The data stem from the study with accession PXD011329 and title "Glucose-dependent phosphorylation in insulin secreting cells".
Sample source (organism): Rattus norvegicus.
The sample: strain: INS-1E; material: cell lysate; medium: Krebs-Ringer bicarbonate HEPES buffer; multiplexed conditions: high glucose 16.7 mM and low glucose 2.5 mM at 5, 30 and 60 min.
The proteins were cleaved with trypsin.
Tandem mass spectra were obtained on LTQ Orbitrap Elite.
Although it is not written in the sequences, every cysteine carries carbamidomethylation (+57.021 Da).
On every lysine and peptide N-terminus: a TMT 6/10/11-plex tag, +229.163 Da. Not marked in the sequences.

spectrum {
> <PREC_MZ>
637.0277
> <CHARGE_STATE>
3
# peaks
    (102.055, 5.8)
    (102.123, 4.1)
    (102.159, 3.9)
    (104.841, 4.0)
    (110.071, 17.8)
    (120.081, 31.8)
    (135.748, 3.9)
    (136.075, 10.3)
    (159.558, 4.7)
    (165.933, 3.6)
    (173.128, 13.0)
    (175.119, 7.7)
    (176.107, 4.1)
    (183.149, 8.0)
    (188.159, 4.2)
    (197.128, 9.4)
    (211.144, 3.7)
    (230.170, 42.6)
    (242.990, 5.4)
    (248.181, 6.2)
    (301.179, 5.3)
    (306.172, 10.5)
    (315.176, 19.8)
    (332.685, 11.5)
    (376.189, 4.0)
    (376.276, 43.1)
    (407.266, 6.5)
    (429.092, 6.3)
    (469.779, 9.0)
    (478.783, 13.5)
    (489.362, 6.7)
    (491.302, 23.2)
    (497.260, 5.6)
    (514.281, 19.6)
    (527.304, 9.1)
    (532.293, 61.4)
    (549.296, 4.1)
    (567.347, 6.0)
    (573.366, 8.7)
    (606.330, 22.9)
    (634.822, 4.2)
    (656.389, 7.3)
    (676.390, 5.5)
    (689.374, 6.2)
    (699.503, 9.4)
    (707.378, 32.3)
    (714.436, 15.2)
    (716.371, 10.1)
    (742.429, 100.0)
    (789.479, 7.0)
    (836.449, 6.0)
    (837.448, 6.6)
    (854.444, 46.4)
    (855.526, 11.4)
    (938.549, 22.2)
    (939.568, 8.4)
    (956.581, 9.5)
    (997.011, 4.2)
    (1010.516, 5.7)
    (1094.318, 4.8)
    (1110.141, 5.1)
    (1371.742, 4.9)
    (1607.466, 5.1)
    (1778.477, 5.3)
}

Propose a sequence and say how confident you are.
{"GASSPLITVFTDDK": 0.99}

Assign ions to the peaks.
120.081 = imm F; 183.149 = int PL-28; 211.144 = int PL; 230.170 = whole tag; 376.276 = y1; 491.302 = y2; 514.281 = b4-18; 532.293 = b4; 606.330 = y3; 707.378 = y4; 714.436 = a6; 742.429 = b6; 854.444 = y5; 938.549 = b8-18

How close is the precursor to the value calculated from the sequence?
Error in ppm: +0.1 (calculated m/z 637.0276).

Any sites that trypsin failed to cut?
Zero missed sites.

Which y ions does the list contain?
y1, y2, y3, y4 and y5.